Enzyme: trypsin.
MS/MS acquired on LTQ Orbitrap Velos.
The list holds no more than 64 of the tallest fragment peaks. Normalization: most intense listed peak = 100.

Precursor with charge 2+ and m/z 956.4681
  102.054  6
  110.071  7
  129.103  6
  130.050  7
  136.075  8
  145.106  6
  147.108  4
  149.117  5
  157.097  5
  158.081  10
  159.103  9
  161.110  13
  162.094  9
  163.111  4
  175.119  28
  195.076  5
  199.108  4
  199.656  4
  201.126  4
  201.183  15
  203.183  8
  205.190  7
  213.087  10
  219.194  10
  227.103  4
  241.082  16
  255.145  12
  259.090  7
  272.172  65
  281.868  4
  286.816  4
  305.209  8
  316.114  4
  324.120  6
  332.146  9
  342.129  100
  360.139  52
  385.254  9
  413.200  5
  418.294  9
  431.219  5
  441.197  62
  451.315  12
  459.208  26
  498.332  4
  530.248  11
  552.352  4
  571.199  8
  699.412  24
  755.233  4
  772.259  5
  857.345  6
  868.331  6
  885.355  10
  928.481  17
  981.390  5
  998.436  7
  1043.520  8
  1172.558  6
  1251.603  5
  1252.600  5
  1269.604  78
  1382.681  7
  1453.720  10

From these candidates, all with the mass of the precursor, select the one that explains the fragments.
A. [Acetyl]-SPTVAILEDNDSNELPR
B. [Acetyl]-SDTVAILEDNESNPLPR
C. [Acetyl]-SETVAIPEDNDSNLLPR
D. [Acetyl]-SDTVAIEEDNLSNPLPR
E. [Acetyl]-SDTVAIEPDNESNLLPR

Option C: [Acetyl]-SETVAIPEDNDSNLLPR. b and y ions matched: 6 for A, 4 for B, 16 for C, 4 for D and 6 for E.

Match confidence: confident
Annotated peaks: 102.05 a1, 130.05 b1, 175.12 y1, 199.11 internal PE-CO, 227.10 internal PE, 241.08 b2-H2O, 255.15 y2-NH3, 259.09 b2, 272.17 y2, 332.15 a3, 342.13 b3-H2O, 360.14 b3, 385.25 y3, 441.20 b4-H2O, 459.21 b4, 498.33 y4, 530.25 b5, 571.20 internal PEDND, 699.41 y6, 928.48 y8, 1043.52 y9, 1172.56 y10, 1251.60 y11-H2O, 1252.60 y11-NH3, 1269.60 y11, 1382.68 y12, 1453.72 y13